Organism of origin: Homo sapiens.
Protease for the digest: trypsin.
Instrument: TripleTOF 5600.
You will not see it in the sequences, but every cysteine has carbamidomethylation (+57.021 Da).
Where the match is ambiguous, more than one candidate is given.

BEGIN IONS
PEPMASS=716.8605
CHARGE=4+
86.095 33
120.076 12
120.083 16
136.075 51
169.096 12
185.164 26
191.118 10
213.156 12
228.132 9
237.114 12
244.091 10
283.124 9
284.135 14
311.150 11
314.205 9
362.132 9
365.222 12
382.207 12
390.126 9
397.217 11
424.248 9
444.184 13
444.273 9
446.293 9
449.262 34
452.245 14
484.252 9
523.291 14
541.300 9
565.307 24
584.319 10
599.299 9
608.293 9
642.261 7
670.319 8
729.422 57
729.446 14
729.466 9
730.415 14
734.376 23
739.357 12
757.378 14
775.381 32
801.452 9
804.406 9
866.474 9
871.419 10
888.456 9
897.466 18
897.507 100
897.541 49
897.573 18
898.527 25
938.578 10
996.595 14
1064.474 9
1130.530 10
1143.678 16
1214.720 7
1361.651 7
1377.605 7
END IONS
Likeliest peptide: IVTSASTDLQDYTYYFVPAPWLSVK
Estimated probability: 90%
Mods: none
Intensity explained: 52%
Bond coverage: 9 of 24
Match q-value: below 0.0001
Protein: AP-2 complex subunit alpha-2 (AP2A2, O94973)
Organism: Homo sapiens
Neutral mass: 2863.413 Da
Residues the ladder does not order: I1-V2, S4-D8, Q10-Y15, P18-A19, P20-W21, L22-K25
Marked peaks: y4+ at 446.293, y6+ +PW at 729.422, y6++ at 365.222, y8+ +PA at 897.507, y8++ at 449.262, y9+ +V at 996.595, y10+ +F at 1143.678, b2+ +IV at 213.156, b3+ +T at 314.205, b8+ at 775.381, b9+ +L at 888.456, b6-H2O+ at 541.300, b8-H2O+ at 757.378, a2+ at 185.164, internal-PA at 169.096, internal-QD at 244.091, internal-PW at 284.135, internal-PWLS at 484.252, internal-PAPWL at 565.307, imm L/I at 86.095, imm F at 120.083, imm Y at 136.075